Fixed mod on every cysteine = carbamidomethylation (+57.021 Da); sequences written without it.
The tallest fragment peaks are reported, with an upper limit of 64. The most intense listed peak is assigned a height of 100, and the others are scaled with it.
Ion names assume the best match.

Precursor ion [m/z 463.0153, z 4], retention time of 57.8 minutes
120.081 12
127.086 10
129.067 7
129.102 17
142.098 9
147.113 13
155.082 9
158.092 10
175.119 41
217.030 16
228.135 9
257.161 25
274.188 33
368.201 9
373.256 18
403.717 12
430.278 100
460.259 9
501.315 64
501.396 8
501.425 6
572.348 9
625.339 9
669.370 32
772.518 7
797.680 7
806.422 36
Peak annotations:
| m/z | ion |
|---|---|
| 175.119 | y1 |
| 274.188 | y2 |
| 373.256 | y3 |
| 430.278 | y4 |
| 501.315 | y5 |
| 572.348 | y6 |
| 368.201 | b3 |
| 669.370 | b6 |
| 806.422 | b7 |
| 403.717 | b7(2+) |
| 460.259 | b8(2+) |
| 158.092 | y1-NH3 |
| 257.161 | y2-NH3 |
| 129.067 | int AG |
| 228.135 | int NI |
Peptide candidates:
1. RPNISTHLLGSTAAGVVR	99%
Modified residues: none
Error: -0.5 ppm
Backbone bonds with an ion: 10 of 17
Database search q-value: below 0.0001
Taxon: Proteus mirabilis
Order not fixed by the main ion series: R1-N3, I4-T6, L9-T12

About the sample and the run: The study covers Candida albicans and Proteus mirabilis HI4320. Recorded for this sample: strain: HI4320; medium: KBM cell culture medium; treatment: none (unconditioned medium); time: 5 h. Digestion of the proteins employed trypsin. For these measurements the instrument was Q Exactive HF.